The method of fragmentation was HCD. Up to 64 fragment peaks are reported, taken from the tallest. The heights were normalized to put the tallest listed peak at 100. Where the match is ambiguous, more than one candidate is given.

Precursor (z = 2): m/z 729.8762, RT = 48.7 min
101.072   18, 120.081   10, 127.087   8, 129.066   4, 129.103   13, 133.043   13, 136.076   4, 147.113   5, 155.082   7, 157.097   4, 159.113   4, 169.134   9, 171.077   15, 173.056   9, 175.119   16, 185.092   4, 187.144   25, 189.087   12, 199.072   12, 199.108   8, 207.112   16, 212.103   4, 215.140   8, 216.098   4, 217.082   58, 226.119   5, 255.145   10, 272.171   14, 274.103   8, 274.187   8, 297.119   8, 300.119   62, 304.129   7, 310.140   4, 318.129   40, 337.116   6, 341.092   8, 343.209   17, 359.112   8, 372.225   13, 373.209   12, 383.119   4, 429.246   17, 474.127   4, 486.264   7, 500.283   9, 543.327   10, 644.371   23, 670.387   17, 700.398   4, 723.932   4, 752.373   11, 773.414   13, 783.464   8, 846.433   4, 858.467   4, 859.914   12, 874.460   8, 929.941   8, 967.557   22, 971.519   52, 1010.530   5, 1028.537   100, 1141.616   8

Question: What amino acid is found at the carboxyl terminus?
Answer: R, that is, arginine.

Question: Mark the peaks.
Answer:
175.119,y1
272.171,y2
343.209,y3
543.327,y5
644.371,y6
773.414,y7
874.460,y8
971.519,y9
486.264,y9²⁺
1028.537,y10
1141.616,y11
217.082,b2
318.129,b3
255.145,y2-NH3
1010.530,y10-H2O
199.072,b2-H2O
300.119,b3-H2O
189.087,a2
127.087,internal GP-CO
155.082,internal GP
187.144,internal TI-CO
199.108,internal PT
215.140,internal TI
373.209,internal TSIA

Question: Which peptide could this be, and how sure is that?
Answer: {"TDTIGPTETSIAPR": "99%"}

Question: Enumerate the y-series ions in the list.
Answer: y1, y2, y3, y5, y6, y7, y8, y9, y10 and y11.

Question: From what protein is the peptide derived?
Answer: BMP-2-inducible protein kinase (BMP2K, Q9NSY1), residues 358 to 371.